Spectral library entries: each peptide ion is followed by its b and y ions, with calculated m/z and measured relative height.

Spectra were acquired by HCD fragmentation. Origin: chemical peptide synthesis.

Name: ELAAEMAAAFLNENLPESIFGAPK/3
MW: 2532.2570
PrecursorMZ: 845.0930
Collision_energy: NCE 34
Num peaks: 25
147.113 4 y1
243.134 12 b2
244.166 29 y2
314.171 10 b3
315.203 4 y3
372.224 14 y4
385.208 5 b4
473.256 18 y9^2+
514.251 3 b5
519.293 20 y5
529.798 1 y10^2+
632.377 5 y6
645.291 4 b6
716.328 7 b7
719.409 16 y7
787.365 10 b8
848.451 10 y8
858.403 14 b9
909.475 2 y17^2+
945.504 100 y9
1005.471 8 b10
1058.588 6 y10
1172.631 12 y11
1301.674 5 y12
1415.717 6 y13

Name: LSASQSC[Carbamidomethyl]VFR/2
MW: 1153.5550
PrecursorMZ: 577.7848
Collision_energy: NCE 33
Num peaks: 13
175.119 53 y1
201.123 23 b2
272.160 3 b3
322.187 23 y2
359.193 3 b4
421.256 10 y3
442.208 7 y7^2+
581.286 23 y4
668.318 83 y5
796.377 45 y6
883.409 100 y7
954.446 93 y8
1041.478 77 y9

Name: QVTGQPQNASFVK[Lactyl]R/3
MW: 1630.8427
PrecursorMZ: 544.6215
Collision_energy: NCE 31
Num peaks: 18
175.119 100 y1
188.121 4 y2^2+
228.134 20 b2
329.182 11 b3
354.706 2 y5^2+
375.235 13 y2
386.203 19 b4
474.303 59 y3
514.262 31 b5
559.801 38 y9^2+
611.315 11 b6
621.372 56 y4
708.404 76 y5
729.373 7 b13^2+
739.373 1 b7
779.441 18 y6
893.484 46 y7
1021.543 4 y8

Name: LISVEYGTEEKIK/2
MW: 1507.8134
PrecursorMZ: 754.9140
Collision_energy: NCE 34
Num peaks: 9
147.113 30 y1
227.175 4 b2
314.207 22 b3
413.276 52 b4
542.318 17 b5
705.382 25 b6
804.446 33 y7
967.509 88 y8
1096.552 100 y9

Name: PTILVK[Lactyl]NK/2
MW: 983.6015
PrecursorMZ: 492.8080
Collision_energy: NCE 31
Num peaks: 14
147.113 36 y1
199.108 100 b2
261.156 36 y2
312.192 31 b3
337.216 7 y5^2+
362.734 1 b6^2+
425.276 19 b4
444.282 16 y7^2+
461.272 71 y3
524.344 6 b5
560.340 48 y4
673.424 52 y5
786.508 70 y6
887.556 55 y7

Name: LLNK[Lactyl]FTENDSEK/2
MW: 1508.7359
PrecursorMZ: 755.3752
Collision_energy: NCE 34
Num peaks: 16
147.113 27 y1
227.175 37 b2
276.155 6 y2
341.218 11 b3
363.187 23 y3
478.214 9 y4
541.334 18 b4
585.270 4 y9^2+
592.257 33 y5
642.291 3 y10^2+
721.300 21 y6
822.348 78 y7
969.416 100 y8
1169.532 22 y9
1283.575 33 y10
1396.659 4 y11